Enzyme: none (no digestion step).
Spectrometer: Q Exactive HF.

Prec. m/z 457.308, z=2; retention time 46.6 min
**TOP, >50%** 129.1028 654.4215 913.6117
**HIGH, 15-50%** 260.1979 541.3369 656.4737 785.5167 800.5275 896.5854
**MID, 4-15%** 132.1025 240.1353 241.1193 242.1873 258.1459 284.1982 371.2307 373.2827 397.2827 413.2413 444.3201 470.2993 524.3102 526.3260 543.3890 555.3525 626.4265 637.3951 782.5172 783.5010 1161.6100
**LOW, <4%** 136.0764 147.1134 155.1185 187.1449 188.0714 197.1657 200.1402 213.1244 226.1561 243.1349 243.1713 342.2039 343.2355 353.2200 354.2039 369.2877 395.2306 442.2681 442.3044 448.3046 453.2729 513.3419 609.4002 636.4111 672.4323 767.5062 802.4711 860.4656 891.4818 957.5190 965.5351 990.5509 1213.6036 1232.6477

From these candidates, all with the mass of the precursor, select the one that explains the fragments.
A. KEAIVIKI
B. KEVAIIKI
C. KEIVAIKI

C: KEIVAIKI. Matched b and y ions by option: 10 for A, 9 for B and 13 for C.

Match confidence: 0.99
Fragment assignments: 132.1025 (y1), 260.1979 (y2), 373.2827 (y3), 444.3201 (y4), 543.3890 (y5), 656.4737 (y6), 785.5167 (y7), 258.1459 (b2), 371.2307 (b3), 470.2993 (b4), 541.3369 (b5), 654.4215 (b6), 782.5172 (b7), 242.1873 (y2-H2O), 243.1713 (y2-NH3), 767.5062 (y7-H2O), 240.1353 (b2-H2O), 241.1193 (b2-NH3), 353.2200 (b3-H2O), 354.2039 (b3-NH3), 453.2729 (b4-NH3), 524.3102 (b5-NH3), 636.4111 (b6-H2O), 637.3951 (b6-NH3), 343.2355 (a3), 442.3044 (a4), 513.3419 (a5), 626.4265 (a6), 448.3046 (parent-H2O 2+), 913.6117 (parent), 243.1349 (int. EI), 284.1982 (int. IVA), 342.2039 (int. EIV), 397.2827 (int. IVAI), 413.2413 (int. EIVA)